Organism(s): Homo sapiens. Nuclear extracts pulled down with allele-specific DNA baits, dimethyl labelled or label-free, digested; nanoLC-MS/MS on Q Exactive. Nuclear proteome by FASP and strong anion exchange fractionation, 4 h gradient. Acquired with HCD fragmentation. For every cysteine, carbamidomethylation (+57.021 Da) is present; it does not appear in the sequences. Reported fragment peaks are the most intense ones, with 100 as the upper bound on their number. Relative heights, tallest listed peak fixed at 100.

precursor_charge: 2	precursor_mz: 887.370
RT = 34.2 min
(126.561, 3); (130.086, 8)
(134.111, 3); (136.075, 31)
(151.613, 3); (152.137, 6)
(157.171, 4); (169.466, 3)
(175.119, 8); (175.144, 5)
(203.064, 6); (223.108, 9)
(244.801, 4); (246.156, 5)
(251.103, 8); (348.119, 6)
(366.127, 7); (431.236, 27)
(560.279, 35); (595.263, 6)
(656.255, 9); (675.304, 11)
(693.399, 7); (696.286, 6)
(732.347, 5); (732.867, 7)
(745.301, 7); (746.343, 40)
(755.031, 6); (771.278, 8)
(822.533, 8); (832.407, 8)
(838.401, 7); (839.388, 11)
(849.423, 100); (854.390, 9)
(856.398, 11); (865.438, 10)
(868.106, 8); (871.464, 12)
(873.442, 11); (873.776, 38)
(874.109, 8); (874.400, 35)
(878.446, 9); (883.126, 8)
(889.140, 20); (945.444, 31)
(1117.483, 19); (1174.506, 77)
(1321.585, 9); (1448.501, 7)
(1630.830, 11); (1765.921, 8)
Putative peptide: YSDSFGGDAQADEGQAR, probability 0.99
Mods: none; Share of listed intensity explained: 49%; Bond coverage: 13 of 16; Protein's organism: Homo sapiens
Labelled peaks:
136.08	imm(Y)
175.12	y1
203.06	internal-SD
223.11	a2
246.16	y2
251.10	b2
348.12	b3-H2O
366.13	b3
431.24	y4
560.28	y5
675.30	y6
746.34	y7
856.40	y8-H2O
874.40	y8
945.44	y9
1117.48	y11
1174.51	y12
1321.59	y13